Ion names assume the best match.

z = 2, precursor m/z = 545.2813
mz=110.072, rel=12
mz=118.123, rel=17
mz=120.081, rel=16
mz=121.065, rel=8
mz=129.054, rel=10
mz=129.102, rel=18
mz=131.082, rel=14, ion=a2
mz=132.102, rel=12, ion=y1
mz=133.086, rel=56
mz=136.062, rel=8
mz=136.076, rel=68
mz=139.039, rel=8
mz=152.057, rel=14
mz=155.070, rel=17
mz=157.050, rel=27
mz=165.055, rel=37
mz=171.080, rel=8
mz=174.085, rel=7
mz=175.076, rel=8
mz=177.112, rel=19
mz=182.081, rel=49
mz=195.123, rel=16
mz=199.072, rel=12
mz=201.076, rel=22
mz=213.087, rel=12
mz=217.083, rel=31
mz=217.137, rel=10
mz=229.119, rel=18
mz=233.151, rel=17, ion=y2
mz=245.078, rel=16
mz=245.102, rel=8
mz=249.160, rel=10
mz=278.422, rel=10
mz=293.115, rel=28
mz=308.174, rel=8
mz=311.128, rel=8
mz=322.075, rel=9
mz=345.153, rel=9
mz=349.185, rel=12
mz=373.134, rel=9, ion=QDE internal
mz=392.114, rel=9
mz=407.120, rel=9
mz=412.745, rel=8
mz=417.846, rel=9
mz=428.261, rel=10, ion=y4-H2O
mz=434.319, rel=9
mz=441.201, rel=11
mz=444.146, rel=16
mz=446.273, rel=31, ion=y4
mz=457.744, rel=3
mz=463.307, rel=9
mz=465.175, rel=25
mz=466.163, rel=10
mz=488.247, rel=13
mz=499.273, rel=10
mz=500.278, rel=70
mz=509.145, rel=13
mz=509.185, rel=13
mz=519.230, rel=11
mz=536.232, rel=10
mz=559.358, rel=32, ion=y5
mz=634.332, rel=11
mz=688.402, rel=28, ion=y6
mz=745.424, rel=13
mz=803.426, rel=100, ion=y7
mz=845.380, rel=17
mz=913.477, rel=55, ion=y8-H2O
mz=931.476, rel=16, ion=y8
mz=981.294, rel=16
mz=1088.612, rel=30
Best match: SAQDELGRTL
Confidence in the match: 99%
Runners-up: none
Chemical formula: C44H76N14O18
Calculated mass: 1088.5462 Da
Share of listed intensity explained: 25%
Cleavages seen: 7 of 9
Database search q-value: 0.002
Source protein: Phosphatidylinositol-3,5-bisphosphate 3-phosphatase MTMR4 (MTMR4, Q9NYA4)
Position in protein: 736-745
Precursor neutral mass: 1088.548 Da
Residues the ladder does not order: S1-A2, G7-R8

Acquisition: Biological source: Homo sapiens. Recorded for this sample: material: primary tumor tissue (rectum); clinical group: rectum adenocarcinoma; extract: HLA class I peptides (W6/32 immunoprecipitation). The samples were not digested with a protease. The instrument was Orbitrap Ascend.